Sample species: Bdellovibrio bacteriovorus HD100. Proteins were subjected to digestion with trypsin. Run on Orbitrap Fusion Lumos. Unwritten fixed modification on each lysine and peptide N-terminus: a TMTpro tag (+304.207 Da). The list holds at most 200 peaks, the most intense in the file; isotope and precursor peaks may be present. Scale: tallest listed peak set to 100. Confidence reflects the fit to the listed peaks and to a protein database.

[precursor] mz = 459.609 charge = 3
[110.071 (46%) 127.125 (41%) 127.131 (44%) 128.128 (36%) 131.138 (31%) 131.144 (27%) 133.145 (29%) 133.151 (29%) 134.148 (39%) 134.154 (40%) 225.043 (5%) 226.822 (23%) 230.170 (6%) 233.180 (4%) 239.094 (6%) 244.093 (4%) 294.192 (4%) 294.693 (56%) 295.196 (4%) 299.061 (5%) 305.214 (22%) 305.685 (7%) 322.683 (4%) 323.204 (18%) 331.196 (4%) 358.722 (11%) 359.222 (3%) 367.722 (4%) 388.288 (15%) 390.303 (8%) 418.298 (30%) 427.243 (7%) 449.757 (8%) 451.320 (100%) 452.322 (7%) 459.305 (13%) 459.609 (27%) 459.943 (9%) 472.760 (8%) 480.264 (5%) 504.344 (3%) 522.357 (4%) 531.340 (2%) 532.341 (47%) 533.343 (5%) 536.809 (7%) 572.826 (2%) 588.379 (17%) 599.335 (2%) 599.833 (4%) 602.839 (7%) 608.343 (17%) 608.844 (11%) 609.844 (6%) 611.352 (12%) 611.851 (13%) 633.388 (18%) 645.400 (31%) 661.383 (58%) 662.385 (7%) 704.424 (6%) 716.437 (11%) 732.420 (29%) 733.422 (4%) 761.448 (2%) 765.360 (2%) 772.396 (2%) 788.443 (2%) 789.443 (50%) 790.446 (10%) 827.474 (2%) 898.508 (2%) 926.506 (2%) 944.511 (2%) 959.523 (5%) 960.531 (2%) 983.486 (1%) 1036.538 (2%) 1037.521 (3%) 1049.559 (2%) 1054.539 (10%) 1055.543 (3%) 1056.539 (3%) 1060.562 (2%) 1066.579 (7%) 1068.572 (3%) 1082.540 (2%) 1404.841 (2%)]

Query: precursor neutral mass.
The m/z less the proton mass (1.00728), all multiplied by 3, is 1375.805 Da.

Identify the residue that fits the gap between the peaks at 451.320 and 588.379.
That is a gap of 137.059, so it matches histidine (H) (residue mass 137.059).

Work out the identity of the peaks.
  110.071 Imm-H
  127.125 reporter ion
  127.131 reporter ion
  128.128 reporter ion
  131.138 reporter ion
  131.144 reporter ion
  133.145 reporter ion
  133.151 reporter ion
  134.148 reporter ion
  134.154 reporter ion
  244.093 internal NE
  294.693 y2++
  295.196 y2++ iso1
  305.214 cleaved tag
  323.204 y3++
  358.722 y4++
  359.222 y4++ iso1
  390.303 a1
  418.298 b1
  451.320 y1
  452.322 y1 iso1
  459.609 parent+++
  459.943 parent+++ iso1
  480.264 y6++
  504.344 a2
  532.341 b2
  533.343 b2 iso1
  588.379 y2
  633.388 a3
  645.400 y3
  661.383 b3
  662.385 b3 iso1
  704.424 a4
  716.437 y4
  732.420 b4
  733.422 b4 iso1
  761.448 a5
  789.443 b5
  790.446 b5 iso1
  827.474 y5-H2O
  898.508 a6
  926.506 b6
  959.523 y6
  960.531 y6 iso1

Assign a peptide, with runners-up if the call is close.
LNEAGHK
How sure: 0.99

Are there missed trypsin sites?
No missed sites.